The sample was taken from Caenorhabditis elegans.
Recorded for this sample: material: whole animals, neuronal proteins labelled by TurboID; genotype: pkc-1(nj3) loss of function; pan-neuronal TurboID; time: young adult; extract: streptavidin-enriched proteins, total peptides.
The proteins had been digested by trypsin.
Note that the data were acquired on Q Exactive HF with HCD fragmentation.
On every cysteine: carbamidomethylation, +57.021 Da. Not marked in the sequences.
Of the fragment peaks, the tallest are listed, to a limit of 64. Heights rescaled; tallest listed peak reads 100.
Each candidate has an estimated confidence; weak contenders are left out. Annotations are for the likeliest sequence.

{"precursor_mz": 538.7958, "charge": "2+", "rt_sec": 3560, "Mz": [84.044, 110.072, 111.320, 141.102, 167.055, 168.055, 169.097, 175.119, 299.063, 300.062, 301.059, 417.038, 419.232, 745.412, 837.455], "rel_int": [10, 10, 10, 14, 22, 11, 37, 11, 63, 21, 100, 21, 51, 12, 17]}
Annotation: y1 175.119, y8 837.455, y8²⁺ 419.232, b2 169.097, a2 141.102, imm(Q-NH3) 84.044
Sequence: APAPPAPQTAR 0.90
Modified residues: none
Theoretical neutral mass: 1075.5774 Da
Precursor error: -0.4 ppm
Matched intensity: 34%
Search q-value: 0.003
From protein: Ubiquitin carboxyl-terminal hydrolase (CELE_Y55F3AM.9, Q9N370)
Organism: Caenorhabditis elegans
Neutral mass: 1075.577 Da
Residues the ladder does not order: A1-P2, P4-A10